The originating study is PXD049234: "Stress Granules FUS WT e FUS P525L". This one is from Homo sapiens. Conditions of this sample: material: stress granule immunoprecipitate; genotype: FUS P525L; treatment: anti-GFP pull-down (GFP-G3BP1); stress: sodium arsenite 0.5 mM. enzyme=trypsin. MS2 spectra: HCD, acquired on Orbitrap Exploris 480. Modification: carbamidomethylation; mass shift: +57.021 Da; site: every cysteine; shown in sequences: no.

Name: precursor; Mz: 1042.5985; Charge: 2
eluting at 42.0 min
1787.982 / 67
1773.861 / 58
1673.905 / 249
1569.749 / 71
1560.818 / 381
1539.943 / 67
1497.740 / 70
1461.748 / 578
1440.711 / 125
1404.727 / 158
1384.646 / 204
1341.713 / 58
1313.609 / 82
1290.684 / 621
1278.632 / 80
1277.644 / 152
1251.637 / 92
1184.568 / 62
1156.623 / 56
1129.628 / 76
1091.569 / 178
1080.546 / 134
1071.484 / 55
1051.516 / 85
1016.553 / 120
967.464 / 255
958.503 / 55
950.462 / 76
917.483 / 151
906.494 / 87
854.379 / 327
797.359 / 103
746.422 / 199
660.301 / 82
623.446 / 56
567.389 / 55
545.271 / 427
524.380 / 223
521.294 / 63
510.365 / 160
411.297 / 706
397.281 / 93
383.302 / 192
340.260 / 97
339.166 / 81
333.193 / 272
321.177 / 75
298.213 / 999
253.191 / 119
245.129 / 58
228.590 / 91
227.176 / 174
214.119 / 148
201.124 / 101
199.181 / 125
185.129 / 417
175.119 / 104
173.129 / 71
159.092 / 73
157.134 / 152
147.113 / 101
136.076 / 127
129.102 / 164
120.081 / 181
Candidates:
1) ALLIIVGNPLLLGHDPDWK | near certain
Calculated monoisotopic mass: 2083.1830 Da
Precursor error: -0.3 ppm
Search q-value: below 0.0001
Source protein: Helicase MOV-10 (MOV10, Q9HCE1)
Observed mass: 2083.182 Da
Fragment assignments:
y1-18 129.102
y1 147.113
a2 157.134
W immonium 159.092
b2 185.129
int LL-28 199.181
int LL 227.176
b3 298.213
y2 333.193
int LLI 340.260
a4 383.302
int LLLG 397.281
b4 411.297
b5 524.380
y4 545.271
b6 623.446
y5 660.301
y6 797.359
y7 854.379
y8 967.464
y9 1080.546
y11 1290.684
y12 1404.727
y13 1461.748
y14 1560.818
y15 1673.905